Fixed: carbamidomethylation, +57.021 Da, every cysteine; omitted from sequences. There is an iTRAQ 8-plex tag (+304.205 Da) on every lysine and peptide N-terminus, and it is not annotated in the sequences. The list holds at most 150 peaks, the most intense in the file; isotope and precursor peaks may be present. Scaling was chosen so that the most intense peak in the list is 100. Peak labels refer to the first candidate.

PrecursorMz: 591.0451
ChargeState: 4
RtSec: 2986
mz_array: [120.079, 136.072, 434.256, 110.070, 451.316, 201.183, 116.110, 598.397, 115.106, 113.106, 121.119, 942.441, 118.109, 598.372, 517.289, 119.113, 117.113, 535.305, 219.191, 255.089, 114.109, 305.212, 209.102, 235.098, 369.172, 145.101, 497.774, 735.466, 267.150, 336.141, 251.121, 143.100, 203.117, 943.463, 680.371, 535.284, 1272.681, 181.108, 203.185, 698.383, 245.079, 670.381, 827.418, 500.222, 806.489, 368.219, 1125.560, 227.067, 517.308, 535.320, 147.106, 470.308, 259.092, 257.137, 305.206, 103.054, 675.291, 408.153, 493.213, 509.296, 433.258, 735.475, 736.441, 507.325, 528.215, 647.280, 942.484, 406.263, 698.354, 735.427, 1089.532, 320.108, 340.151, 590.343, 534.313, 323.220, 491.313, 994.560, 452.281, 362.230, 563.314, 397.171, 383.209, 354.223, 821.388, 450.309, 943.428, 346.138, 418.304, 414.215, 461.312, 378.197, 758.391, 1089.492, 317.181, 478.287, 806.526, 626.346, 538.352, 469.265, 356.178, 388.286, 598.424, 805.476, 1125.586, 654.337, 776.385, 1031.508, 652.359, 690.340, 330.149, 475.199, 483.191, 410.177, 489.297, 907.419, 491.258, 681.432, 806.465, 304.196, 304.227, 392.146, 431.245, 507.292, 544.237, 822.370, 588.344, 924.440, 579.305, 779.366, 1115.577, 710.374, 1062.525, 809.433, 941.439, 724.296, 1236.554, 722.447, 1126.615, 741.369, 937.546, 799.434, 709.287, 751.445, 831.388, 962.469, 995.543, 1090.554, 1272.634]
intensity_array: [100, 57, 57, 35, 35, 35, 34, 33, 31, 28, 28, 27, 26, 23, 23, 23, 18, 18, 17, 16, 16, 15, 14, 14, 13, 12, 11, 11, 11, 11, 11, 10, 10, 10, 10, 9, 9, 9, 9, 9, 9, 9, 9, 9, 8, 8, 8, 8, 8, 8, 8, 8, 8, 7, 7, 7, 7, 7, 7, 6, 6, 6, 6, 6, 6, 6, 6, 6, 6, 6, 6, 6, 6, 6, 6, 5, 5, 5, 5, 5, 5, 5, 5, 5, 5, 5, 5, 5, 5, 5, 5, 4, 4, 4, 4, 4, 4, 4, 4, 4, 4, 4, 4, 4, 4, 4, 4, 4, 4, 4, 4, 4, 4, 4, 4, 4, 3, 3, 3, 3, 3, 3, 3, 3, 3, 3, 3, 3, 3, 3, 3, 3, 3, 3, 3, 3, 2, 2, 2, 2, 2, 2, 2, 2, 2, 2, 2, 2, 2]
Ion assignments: 451.316: y1 +K | 598.397: y2 +F | 368.219: y3^2+ +H | 806.489: y4 +A | 469.265: y5^2+ +M | 994.560: y6 +G | 497.774: y6^2+ | 1125.586: y7 +M | 1272.634: y8 +F | 710.374: y9^2+ +F | 434.256: b1 +E | 535.305: b2 +T | 698.354: b3 +Y | 827.418: b4 +E | 942.441: b5 +D | 1089.492: b6 +F | 1236.554: b7 +F | 517.289: b2-H2O | 924.440: b5-H2O | 406.263: a1 | 670.381: a3 | 320.108: internal MGM | 336.141: internal FMG | 392.146: internal EDF | 110.070: Imm-H | 305.212: tag ion | 113.106: reporter ion | 114.109: reporter ion | 115.106: reporter ion | 116.110: reporter ion | 117.113: reporter ion | 118.109: reporter ion | 119.113: reporter ion | 121.119: reporter ion
Top candidate: ETYEDFFMGMAHFK
ID confidence: high, 99%
PTMs: only the fixed ones
Chemical formula: C95[13C]14H157N23[15N]2O29S2
Theoretical neutral mass: 2360.1431 Da
Precursor error: +3.5 ppm
Matched intensity: 39%

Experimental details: The material is from Arachis hypogaea. Conditions of this sample: run type: fraction series; material: shell; extract: high-pH reversed-phase peptide fraction; itraq channels: mixed treatment conditions. Digestion was done with trypsin. Mass spectrometer: TripleTOF 5600.